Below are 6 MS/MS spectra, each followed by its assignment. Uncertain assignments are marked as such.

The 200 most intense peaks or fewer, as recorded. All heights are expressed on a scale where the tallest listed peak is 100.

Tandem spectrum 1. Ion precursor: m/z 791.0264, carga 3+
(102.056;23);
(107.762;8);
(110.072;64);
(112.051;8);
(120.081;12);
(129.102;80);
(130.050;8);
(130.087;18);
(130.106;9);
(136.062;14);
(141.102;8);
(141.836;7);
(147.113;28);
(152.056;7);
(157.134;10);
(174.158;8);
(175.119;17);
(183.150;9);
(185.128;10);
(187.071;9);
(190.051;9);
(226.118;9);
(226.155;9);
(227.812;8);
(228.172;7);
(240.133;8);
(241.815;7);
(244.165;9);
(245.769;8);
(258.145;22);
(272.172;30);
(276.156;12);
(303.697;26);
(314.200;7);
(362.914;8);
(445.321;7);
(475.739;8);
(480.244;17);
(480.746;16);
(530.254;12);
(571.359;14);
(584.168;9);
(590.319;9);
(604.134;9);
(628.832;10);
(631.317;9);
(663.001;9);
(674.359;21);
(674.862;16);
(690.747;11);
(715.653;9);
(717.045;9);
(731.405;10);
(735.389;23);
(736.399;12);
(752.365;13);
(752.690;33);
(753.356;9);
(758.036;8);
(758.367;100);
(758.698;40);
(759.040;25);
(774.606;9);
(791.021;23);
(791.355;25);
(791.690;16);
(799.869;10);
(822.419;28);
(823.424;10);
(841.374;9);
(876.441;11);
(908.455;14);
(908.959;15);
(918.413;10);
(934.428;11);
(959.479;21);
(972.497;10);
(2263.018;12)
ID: no reliable match

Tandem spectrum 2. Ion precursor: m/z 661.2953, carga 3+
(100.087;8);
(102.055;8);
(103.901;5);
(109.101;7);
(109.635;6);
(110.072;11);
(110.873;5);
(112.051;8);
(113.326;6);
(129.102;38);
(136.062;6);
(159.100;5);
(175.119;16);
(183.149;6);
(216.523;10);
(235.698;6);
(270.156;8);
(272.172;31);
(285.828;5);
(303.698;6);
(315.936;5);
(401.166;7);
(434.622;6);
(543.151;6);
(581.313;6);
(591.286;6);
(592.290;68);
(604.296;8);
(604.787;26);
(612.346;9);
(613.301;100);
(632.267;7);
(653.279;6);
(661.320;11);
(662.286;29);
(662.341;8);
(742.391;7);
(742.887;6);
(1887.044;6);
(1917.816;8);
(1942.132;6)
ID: unknown

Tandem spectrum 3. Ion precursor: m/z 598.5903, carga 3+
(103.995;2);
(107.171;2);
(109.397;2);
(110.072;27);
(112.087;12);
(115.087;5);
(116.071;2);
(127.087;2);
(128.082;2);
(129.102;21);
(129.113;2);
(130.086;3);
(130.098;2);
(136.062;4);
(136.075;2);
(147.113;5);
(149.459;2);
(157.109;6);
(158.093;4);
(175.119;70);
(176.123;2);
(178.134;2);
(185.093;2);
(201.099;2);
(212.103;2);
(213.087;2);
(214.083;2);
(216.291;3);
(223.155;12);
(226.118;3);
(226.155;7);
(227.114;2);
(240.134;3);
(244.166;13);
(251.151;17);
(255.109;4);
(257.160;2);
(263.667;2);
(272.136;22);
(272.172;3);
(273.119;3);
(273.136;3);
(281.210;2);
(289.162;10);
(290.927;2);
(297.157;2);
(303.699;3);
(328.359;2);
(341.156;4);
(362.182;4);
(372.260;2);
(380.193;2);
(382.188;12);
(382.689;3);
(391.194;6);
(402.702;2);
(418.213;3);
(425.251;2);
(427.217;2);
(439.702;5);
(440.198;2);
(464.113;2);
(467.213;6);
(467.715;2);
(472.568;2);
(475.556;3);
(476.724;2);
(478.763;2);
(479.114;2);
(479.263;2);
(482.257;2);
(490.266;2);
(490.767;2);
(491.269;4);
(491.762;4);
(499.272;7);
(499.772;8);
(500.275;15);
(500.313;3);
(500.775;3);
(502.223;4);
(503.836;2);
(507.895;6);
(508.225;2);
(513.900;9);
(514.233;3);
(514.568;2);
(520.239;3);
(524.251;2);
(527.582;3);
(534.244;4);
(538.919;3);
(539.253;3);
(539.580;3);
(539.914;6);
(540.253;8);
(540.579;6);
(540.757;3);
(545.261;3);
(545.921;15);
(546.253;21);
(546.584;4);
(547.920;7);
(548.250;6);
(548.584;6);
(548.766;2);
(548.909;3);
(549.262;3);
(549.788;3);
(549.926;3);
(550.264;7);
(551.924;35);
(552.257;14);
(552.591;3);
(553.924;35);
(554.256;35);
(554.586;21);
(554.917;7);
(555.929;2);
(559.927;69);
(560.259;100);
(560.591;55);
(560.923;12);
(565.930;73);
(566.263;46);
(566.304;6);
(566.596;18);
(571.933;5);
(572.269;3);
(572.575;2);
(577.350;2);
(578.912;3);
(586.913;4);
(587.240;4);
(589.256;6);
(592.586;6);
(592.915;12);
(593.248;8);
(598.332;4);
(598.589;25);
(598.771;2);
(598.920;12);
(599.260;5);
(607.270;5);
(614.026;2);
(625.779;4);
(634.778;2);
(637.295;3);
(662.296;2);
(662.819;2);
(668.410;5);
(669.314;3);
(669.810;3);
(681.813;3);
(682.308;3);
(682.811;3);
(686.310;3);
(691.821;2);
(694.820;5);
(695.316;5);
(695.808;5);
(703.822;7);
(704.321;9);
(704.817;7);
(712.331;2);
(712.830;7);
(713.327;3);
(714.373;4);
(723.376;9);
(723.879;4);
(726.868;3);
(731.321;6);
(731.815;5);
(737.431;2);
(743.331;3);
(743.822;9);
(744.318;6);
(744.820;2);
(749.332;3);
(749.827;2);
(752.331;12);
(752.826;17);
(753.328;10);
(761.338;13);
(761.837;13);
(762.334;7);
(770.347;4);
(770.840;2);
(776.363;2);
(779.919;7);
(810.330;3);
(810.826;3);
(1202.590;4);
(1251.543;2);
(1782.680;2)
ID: RDSAS[+79.9663]YRDRSETDR, probability 55%; else RDS[+79.9663]ASYRDRSETDR, probability 45%
Protein: Probable ATP-dependent RNA helicase DDX17 (DDX17, Q92841)
Peak identities, assuming the first: 175.119 y1, 391.194 y3, 520.239 y4, 607.270 y5, 382.188 y6^2, 439.702 y7^2, 272.136 b2, 810.330 b13^2, 157.109 y1-H2O, 158.093 y1-NH3, 273.119 y2-NH3, 502.223 y4-H2O, 589.256 y5-H2O, 669.314 y11-H3PO4^2, 712.830 y12-H3PO4^2, 770.347 y13-H3PO4^2, 810.826 y13-NH3^2, 255.109 b2-NH3, 341.156 b3-H2O, 662.296 b6-H3PO4, 467.213 b8-H3PO4^2, 545.261 b9-H3PO4^2, 703.822 b12-H3PO4^2, 761.338 b13-H3PO4^2, 129.113 a1, 565.930 prec-H3PO4^3, 592.586 prec-H2O^3, 592.915 prec-NH3^3, 598.589 prec^3, 112.087 imm R-NH3, 136.075 imm Y, 176.123 y1 M+1, 273.136 b2 M+1, 382.689 y6^2 M+1, 440.198 y7^2 M+1, 467.715 b8-H3PO4^2 M+1, 566.263 prec-H3PO4^3 M+1, 566.596 prec-H3PO4^3 M+2, 593.248 prec-NH3^3 M+1, 598.920 prec^3 M+1, 599.260 prec^3 M+2, 669.810 y11-H3PO4^2 M+1, 704.321 b12-H3PO4^2 M+1, 704.817 b12-H3PO4^2 M+2, 713.327 y12-H3PO4^2 M+1, 761.837 b13-H3PO4^2 M+1, 762.334 b13-H3PO4^2 M+2, 770.840 y13-H3PO4^2 M+1

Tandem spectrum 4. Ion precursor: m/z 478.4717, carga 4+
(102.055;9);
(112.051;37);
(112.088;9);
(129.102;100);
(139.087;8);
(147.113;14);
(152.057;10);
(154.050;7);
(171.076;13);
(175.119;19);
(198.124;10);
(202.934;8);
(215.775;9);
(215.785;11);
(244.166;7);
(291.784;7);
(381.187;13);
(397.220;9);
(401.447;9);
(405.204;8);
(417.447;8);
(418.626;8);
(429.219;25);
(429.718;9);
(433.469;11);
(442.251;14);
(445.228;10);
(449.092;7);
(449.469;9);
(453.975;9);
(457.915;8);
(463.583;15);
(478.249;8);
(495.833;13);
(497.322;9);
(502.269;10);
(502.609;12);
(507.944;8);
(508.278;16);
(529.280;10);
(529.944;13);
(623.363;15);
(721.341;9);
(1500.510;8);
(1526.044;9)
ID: unidentified

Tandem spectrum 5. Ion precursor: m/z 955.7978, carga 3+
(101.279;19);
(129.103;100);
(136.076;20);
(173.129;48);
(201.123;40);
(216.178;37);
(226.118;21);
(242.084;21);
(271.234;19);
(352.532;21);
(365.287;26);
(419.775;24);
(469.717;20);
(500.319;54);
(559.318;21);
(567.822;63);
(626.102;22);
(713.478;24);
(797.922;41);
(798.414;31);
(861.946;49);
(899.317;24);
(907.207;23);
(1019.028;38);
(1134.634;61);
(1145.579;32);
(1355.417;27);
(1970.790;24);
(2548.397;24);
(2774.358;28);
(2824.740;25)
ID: none found

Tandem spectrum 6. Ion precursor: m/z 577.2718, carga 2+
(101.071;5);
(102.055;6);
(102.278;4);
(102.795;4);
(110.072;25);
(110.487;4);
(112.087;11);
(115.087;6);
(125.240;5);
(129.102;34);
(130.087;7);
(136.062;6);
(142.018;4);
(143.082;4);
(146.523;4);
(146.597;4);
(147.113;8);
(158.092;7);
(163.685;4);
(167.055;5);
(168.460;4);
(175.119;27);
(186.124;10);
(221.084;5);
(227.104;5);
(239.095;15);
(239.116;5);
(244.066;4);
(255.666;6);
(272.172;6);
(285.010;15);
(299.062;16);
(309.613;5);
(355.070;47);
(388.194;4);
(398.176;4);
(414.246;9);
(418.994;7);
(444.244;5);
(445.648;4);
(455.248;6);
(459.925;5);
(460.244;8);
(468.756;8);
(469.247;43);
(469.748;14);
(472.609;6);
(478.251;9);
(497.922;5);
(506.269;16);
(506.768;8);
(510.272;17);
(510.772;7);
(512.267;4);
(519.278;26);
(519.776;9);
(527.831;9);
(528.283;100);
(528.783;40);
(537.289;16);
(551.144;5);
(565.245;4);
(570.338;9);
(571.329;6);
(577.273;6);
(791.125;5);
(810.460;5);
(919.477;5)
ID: no confident match

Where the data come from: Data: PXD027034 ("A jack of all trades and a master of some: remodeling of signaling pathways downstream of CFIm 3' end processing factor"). Organism(s): Homo sapiens. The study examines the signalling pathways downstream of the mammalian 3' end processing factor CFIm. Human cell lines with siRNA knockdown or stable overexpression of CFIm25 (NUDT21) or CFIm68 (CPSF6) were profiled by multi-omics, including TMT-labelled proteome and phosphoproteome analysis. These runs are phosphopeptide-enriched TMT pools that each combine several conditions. Run on Q Exactive HF.